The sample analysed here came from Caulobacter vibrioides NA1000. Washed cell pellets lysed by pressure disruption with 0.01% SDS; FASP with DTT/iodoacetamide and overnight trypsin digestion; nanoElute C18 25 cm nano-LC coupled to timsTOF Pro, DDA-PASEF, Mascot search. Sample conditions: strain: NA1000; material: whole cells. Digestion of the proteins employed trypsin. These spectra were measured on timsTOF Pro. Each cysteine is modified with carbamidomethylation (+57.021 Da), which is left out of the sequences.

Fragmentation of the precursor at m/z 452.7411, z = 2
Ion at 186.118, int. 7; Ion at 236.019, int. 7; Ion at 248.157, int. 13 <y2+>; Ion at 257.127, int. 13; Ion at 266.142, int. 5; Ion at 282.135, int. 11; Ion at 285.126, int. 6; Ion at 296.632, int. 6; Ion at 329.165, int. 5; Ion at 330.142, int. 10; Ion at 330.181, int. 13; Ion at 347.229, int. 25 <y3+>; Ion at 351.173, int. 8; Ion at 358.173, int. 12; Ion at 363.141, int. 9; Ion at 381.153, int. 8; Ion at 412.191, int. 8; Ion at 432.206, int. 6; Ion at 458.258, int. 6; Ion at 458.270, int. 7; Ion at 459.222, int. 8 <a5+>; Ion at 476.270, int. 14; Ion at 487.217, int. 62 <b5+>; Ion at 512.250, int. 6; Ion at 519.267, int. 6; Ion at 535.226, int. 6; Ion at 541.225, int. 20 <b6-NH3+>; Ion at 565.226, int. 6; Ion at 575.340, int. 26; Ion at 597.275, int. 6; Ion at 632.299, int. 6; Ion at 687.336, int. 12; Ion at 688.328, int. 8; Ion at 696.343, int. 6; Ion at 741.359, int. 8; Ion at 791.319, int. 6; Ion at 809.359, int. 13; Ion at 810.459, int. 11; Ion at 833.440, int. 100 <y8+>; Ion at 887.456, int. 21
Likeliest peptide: ASVNDAVTK (confidence 80%) or none of these (confidence 20%)
Neutral mass: 903.468 Da